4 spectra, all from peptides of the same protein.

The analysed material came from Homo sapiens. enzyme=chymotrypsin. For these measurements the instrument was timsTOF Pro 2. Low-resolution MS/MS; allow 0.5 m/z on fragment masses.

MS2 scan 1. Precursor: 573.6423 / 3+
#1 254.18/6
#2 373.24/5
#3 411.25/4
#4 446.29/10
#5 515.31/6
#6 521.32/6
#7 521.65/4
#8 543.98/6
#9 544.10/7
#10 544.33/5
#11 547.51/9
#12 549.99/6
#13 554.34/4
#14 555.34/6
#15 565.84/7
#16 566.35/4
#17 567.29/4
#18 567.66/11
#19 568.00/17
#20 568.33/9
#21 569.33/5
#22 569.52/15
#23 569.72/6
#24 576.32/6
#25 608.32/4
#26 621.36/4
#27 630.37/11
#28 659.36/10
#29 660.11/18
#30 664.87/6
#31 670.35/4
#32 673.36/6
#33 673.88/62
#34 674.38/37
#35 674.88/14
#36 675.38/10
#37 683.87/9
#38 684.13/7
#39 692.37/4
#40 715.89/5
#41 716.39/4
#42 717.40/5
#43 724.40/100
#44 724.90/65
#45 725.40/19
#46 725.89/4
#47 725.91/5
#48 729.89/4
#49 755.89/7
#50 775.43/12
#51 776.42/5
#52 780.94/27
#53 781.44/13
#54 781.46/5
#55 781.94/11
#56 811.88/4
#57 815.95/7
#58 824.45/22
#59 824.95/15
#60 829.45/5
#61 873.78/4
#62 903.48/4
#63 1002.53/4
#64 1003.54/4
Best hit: ASLTSEKVQSLEGEKL
Match confidence: confident, 99%
What each peak is:
#1 254.18/6 = b3-H2O+
#2 373.24/5 = b4+
#3 411.25/4 = ?
#4 446.29/10 = y4+
#5 515.31/6 = ?
#6 521.32/6 = ?
#7 521.65/4 = ?
#8 543.98/6 = ?
#9 544.10/7 = ?
#10 544.33/5 = ?
#11 547.51/9 = ?
#12 549.99/6 = ?
#13 554.34/4 = ?
#14 555.34/6 = ?
#15 565.84/7 = y10++
#16 566.35/4 = ?
#17 567.29/4 = ?
#18 567.66/11 = ?
#19 568.00/17 = parent-H2O+++
#20 568.33/9 = ?
#21 569.33/5 = ?
#22 569.52/15 = ?
#23 569.72/6 = ?
#24 576.32/6 = ?
#25 608.32/4 = ?
#26 621.36/4 = ?
#27 630.37/11 = y11++
#28 659.36/10 = ?
#29 660.11/18 = ?
#30 664.87/6 = ?
#31 670.35/4 = y6-H2O+
#32 673.36/6 = ?
#33 673.88/62 = y12++
#34 674.38/37 = ?
#35 674.88/14 = ?
#36 675.38/10 = ?
#37 683.87/9 = ?
#38 684.13/7 = ?
#39 692.37/4 = ?
#40 715.89/5 = ?
#41 716.39/4 = ?
#42 717.40/5 = b7+
#43 724.40/100 = y13++
#44 724.90/65 = ?
#45 725.40/19 = ?
#46 725.89/4 = ?
#47 725.91/5 = ?
#48 729.89/4 = ?
#49 755.89/7 = ?
#50 775.43/12 = y7+
#51 776.42/5 = y7+ 13C
#52 780.94/27 = y14++
#53 781.44/13 = ?
#54 781.46/5 = ?
#55 781.94/11 = ?
#56 811.88/4 = ?
#57 815.95/7 = ?
#58 824.45/22 = y15++
#59 824.95/15 = ?
#60 829.45/5 = ?
#61 873.78/4 = ?
#62 903.48/4 = y8+
#63 1002.53/4 = y9+
#64 1003.54/4 = ?

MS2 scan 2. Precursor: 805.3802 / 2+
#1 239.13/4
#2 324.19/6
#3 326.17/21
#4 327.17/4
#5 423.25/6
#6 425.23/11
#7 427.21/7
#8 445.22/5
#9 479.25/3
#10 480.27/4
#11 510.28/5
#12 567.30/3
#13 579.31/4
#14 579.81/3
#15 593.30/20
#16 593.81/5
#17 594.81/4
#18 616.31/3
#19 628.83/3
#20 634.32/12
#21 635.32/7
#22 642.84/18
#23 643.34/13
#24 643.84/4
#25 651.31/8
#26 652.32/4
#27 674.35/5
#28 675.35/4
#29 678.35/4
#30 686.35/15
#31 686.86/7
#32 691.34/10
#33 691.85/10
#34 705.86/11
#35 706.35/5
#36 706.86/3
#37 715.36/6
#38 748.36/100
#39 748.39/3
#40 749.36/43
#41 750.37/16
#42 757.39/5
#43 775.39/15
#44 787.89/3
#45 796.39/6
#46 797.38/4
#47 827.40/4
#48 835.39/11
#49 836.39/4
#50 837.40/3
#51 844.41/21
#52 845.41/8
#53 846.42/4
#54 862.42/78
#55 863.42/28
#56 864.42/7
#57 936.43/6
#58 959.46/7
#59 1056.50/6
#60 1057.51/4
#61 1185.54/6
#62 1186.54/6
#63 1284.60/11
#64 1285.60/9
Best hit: DISEKTTSPPEVSGY
Match confidence: confident, 99%
What each peak is:
#1 239.13/4 = y2+
#2 324.19/6 = ?
#3 326.17/21 = y3+
#4 327.17/4 = ?
#5 423.25/6 = ?
#6 425.23/11 = y4+
#7 427.21/7 = b4-H2O+
#8 445.22/5 = b4+
#9 479.25/3 = ?
#10 480.27/4 = ?
#11 510.28/5 = ?
#12 567.30/3 = ?
#13 579.31/4 = ?
#14 579.81/3 = ?
#15 593.30/20 = b11++
#16 593.81/5 = ?
#17 594.81/4 = ?
#18 616.31/3 = ?
#19 628.83/3 = ?
#20 634.32/12 = ?
#21 635.32/7 = ?
#22 642.84/18 = b12++
#23 643.34/13 = ?
#24 643.84/4 = ?
#25 651.31/8 = y6+
#26 652.32/4 = y6+ 13C
#27 674.35/5 = b6+
#28 675.35/4 = ?
#29 678.35/4 = ?
#30 686.35/15 = b13++
#31 686.86/7 = ?
#32 691.34/10 = y13++
#33 691.85/10 = ?
#34 705.86/11 = b14-H2O++
#35 706.35/5 = ?
#36 706.86/3 = ?
#37 715.36/6 = ?
#38 748.36/100 = y7+
#39 748.39/3 = ?
#40 749.36/43 = ?
#41 750.37/16 = ?
#42 757.39/5 = b7-H2O+
#43 775.39/15 = b7+
#44 787.89/3 = ?
#45 796.39/6 = parent-H2O++
#46 797.38/4 = ?
#47 827.40/4 = ?
#48 835.39/11 = y8+
#49 836.39/4 = y8+ 13C
#50 837.40/3 = ?
#51 844.41/21 = b8-H2O+
#52 845.41/8 = ?
#53 846.42/4 = ?
#54 862.42/78 = b8+
#55 863.42/28 = b8+ 13C
#56 864.42/7 = ?
#57 936.43/6 = y9+
#58 959.46/7 = b9+
#59 1056.50/6 = b10+
#60 1057.51/4 = b10+ 13C
#61 1185.54/6 = b11+
#62 1186.54/6 = ?
#63 1284.60/11 = b12+
#64 1285.60/9 = b12+ 13C

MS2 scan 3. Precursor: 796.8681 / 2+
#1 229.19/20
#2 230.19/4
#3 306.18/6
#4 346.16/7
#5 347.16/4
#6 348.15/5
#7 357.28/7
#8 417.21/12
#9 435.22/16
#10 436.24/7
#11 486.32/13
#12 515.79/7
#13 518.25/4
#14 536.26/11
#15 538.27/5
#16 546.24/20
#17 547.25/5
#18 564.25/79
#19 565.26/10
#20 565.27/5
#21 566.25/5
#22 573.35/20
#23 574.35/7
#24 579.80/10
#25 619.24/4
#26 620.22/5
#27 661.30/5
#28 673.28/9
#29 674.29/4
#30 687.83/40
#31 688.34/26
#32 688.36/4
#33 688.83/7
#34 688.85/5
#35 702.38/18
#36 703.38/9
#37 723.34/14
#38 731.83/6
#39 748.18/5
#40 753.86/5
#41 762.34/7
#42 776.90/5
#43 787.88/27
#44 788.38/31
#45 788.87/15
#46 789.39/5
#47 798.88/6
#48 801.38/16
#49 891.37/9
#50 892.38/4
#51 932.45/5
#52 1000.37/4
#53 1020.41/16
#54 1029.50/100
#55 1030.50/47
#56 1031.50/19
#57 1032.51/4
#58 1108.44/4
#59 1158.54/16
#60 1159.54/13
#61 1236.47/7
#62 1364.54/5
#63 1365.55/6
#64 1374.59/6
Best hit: FASEEPTEESEKPL
Match confidence: confident, 99%
What each peak is:
#1 229.19/20 = y2+
#2 230.19/4 = ?
#3 306.18/6 = b3+
#4 346.16/7 = ?
#5 347.16/4 = ?
#6 348.15/5 = ?
#7 357.28/7 = y3+
#8 417.21/12 = b4-H2O+
#9 435.22/16 = b4+
#10 436.24/7 = b4+ 13C
#11 486.32/13 = y4+
#12 515.79/7 = ?
#13 518.25/4 = ?
#14 536.26/11 = a5+
#15 538.27/5 = ?
#16 546.24/20 = b5-H2O+
#17 547.25/5 = ?
#18 564.25/79 = b5+
#19 565.26/10 = b5+ 13C
#20 565.27/5 = ?
#21 566.25/5 = ?
#22 573.35/20 = y5+
#23 574.35/7 = y5+ 13C
#24 579.80/10 = y10++
#25 619.24/4 = ?
#26 620.22/5 = ?
#27 661.30/5 = b6+
#28 673.28/9 = ?
#29 674.29/4 = ?
#30 687.83/40 = y12++
#31 688.34/26 = ?
#32 688.36/4 = ?
#33 688.83/7 = ?
#34 688.85/5 = ?
#35 702.38/18 = y6+
#36 703.38/9 = y6+ 13C
#37 723.34/14 = y13++
#38 731.83/6 = ?
#39 748.18/5 = ?
#40 753.86/5 = ?
#41 762.34/7 = b7+
#42 776.90/5 = ?
#43 787.88/27 = parent-H2O++
#44 788.38/31 = ?
#45 788.87/15 = ?
#46 789.39/5 = ?
#47 798.88/6 = ?
#48 801.38/16 = ?
#49 891.37/9 = b8+
#50 892.38/4 = b8+ 13C
#51 932.45/5 = y8+
#52 1000.37/4 = ?
#53 1020.41/16 = b9+
#54 1029.50/100 = y9+
#55 1030.50/47 = y9+ 13C
#56 1031.50/19 = ?
#57 1032.51/4 = ?
#58 1108.44/4 = ?
#59 1158.54/16 = y10+
#60 1159.54/13 = y10+ 13C
#61 1236.47/7 = b11+
#62 1364.54/5 = b12+
#63 1365.55/6 = ?
#64 1374.59/6 = y12+

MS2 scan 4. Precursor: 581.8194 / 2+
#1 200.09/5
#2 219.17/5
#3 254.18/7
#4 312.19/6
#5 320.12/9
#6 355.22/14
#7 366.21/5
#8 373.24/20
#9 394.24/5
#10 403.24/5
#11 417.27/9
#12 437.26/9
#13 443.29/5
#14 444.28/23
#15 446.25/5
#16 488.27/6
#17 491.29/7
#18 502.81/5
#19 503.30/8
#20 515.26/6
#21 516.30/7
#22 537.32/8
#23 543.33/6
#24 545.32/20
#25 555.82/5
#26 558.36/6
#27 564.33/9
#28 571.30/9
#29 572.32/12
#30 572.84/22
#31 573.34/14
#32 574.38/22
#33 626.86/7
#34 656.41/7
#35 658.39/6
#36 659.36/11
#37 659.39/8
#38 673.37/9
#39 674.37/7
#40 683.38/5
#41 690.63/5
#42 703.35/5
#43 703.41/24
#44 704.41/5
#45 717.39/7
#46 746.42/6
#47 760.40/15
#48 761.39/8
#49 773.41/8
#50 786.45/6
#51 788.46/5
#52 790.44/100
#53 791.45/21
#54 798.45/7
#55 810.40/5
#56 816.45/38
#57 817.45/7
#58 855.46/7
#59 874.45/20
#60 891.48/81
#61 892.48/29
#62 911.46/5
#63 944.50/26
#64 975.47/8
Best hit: ASLTSEKVQSL
Match confidence: confident, 99%
What each peak is:
#1 200.09/5 = ?
#2 219.17/5 = y2+
#3 254.18/7 = b3-H2O+
#4 312.19/6 = ?
#5 320.12/9 = ?
#6 355.22/14 = b4-H2O+
#7 366.21/5 = ?
#8 373.24/20 = b4+
#9 394.24/5 = ?
#10 403.24/5 = ?
#11 417.27/9 = ?
#12 437.26/9 = y8-H2O++
#13 443.29/5 = ?
#14 444.28/23 = ?
#15 446.25/5 = y4+
#16 488.27/6 = ?
#17 491.29/7 = ?
#18 502.81/5 = y9++
#19 503.30/8 = ?
#20 515.26/6 = ?
#21 516.30/7 = ?
#22 537.32/8 = ?
#23 543.33/6 = ?
#24 545.32/20 = ?
#25 555.82/5 = ?
#26 558.36/6 = ?
#27 564.33/9 = ?
#28 571.30/9 = b6-H2O+
#29 572.32/12 = ?
#30 572.84/22 = parent-H2O++
#31 573.34/14 = ?
#32 574.38/22 = y5+
#33 626.86/7 = ?
#34 656.41/7 = ?
#35 658.39/6 = ?
#36 659.36/11 = ?
#37 659.39/8 = ?
#38 673.37/9 = ?
#39 674.37/7 = ?
#40 683.38/5 = ?
#41 690.63/5 = ?
#42 703.35/5 = ?
#43 703.41/24 = y6+
#44 704.41/5 = y6+ 13C
#45 717.39/7 = b7+
#46 746.42/6 = ?
#47 760.40/15 = ?
#48 761.39/8 = ?
#49 773.41/8 = y7-NH3+
#50 786.45/6 = ?
#51 788.46/5 = a8+
#52 790.44/100 = y7+
#53 791.45/21 = y7+ 13C
#54 798.45/7 = b8-H2O+
#55 810.40/5 = ?
#56 816.45/38 = b8+
#57 817.45/7 = b8+ 13C
#58 855.46/7 = ?
#59 874.45/20 = y8-NH3+
#60 891.48/81 = y8+
#61 892.48/29 = y8+ 13C
#62 911.46/5 = ?
#63 944.50/26 = b9+
#64 975.47/8 = ?

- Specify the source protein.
  Microtubule-associated protein 1B (MAP1B, P46821).